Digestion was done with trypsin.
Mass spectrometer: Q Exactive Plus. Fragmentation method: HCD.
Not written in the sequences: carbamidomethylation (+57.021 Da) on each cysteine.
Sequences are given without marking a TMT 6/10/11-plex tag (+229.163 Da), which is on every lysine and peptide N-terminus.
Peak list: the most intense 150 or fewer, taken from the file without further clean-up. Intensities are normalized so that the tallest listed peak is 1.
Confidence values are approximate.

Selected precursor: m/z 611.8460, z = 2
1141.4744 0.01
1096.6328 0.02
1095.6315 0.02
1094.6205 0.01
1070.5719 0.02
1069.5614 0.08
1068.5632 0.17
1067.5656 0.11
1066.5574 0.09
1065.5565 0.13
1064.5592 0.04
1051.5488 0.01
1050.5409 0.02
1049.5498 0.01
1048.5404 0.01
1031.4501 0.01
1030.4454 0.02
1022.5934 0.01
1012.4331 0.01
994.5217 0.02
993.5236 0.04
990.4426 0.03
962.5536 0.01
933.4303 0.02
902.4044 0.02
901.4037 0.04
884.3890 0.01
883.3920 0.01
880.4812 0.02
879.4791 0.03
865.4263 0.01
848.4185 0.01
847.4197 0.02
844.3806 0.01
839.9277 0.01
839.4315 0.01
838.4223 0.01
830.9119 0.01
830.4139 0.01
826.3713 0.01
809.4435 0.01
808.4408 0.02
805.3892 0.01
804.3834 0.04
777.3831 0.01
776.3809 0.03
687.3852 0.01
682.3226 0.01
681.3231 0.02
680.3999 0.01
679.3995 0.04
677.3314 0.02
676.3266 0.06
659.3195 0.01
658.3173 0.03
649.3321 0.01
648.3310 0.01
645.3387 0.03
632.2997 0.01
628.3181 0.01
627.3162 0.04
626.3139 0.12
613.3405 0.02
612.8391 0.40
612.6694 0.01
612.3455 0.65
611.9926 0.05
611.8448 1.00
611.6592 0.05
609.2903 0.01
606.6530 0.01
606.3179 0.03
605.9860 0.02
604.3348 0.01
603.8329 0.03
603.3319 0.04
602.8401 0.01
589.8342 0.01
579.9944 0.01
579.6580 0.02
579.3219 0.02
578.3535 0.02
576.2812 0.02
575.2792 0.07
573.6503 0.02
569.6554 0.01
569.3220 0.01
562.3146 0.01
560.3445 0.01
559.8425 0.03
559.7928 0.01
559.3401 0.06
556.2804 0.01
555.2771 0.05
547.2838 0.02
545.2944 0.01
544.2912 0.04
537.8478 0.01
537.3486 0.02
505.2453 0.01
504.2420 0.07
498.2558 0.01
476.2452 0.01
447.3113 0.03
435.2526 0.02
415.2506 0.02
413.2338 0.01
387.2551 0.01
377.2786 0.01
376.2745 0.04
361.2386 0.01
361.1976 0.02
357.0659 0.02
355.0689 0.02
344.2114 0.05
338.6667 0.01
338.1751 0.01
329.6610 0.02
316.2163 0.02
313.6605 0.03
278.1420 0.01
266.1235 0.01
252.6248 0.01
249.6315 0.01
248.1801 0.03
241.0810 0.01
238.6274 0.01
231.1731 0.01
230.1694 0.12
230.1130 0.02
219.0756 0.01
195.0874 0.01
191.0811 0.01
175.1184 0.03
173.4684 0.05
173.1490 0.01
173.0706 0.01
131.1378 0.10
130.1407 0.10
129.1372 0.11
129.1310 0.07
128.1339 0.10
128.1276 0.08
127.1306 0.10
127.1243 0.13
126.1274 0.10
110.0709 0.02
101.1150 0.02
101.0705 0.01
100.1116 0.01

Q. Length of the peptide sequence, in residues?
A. 7 residues long.

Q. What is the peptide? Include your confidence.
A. NAETMAK
Probability correct: 99%
Runners-up: none in contention

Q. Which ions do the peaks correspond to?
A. y1 (376.2745); y2 (447.3113); y3 (578.3535); y4 (679.3995); y5 (808.4408); y6 (879.4791); b1 (344.2114); b2 (415.2506); b3 (544.2912); b4 (645.3387); b5 (776.3809); b6 (847.4197); y3-H2O (560.3445); a1 (316.2163); a2 (387.2551); p-H2O++ (602.8401); p-NH3++ (603.3319); p++ (611.8448); cleaved tag (230.1694); tag reporter (126.1274); tag reporter (127.1243); tag reporter (127.1306); tag reporter (128.1276); tag reporter (128.1339); tag reporter (129.1310); tag reporter (129.1372); tag reporter (130.1407); tag reporter (131.1378); cleaved tag iso1 (231.1731); y1 iso1 (377.2786); b3 iso1 (545.2944); p-NH3++ iso1 (603.8329); p-NH3++ iso2 (604.3348); p++ iso1 (612.3455); y4 iso1 (680.3999); b5 iso1 (777.3831); y5 iso1 (809.4435); b6 iso1 (848.4185); y6 iso1 (880.4812)

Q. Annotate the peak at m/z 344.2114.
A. Ion b1 is the peak at m/z 344.2114: the first residue (N), charge 1+.

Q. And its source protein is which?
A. Adenylyl-sulfate kinase (CTHT_0059340, G0SEQ6, Chaetomium thermophilum), residues 198 to 204.

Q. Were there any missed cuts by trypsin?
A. No missed sites.